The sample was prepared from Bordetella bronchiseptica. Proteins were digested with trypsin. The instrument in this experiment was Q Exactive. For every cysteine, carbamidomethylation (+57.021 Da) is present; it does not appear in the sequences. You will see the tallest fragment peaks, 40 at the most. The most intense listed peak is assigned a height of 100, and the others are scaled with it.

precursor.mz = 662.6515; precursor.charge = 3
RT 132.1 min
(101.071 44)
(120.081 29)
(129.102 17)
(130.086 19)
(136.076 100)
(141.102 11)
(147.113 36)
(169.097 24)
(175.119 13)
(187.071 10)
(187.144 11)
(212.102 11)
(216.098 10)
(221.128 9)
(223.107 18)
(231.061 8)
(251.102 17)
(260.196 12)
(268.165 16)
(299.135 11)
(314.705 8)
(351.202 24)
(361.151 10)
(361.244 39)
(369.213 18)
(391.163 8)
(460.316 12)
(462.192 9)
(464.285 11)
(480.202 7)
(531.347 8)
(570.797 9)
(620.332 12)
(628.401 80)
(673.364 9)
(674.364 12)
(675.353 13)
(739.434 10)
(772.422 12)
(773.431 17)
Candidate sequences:
- YSQTFSTADDNQPAVTIK	0.90
Formula: C86H132N22O32
Calculated mass: 1984.9378 Da
Backbone bonds with an ion: 7 of 17
From protein: Chaperone protein DnaK (dnaK, Q7WGI4)
Protein positions: 423-440
Protein's organism: Bordetella bronchiseptica
Observed mass: 1984.933 Da
Order not fixed by the main ion series: Y1-S2, Q3-Q12
Fragment matches:
| m/z | ion |
|---|---|
| 147.113 | y1 +K |
| 260.196 | y2 +I |
| 361.244 | y3 +T |
| 460.316 | y4 +V |
| 531.347 | y5 +A |
| 628.401 | y6 +P |
| 314.705 | y6++ |
| 251.102 | b2 +YS |
| 129.102 | y1-H2O |
| 130.086 | y1-NH3 |
| 739.434 | y7-NH3 |
| 361.151 | b3-H2O |
| 223.107 | a2 |
| 141.102 | int. PA-CO |
| 169.097 | int. PA |
| 187.071 | int. AD |
| 216.098 | int. SQ |
| 231.061 | int. DD |
| 268.165 | int. PAV |
| 369.213 | int. PAVT |
| 101.071 | Q immonium |
| 120.081 | F immonium |
| 136.076 | Y immonium |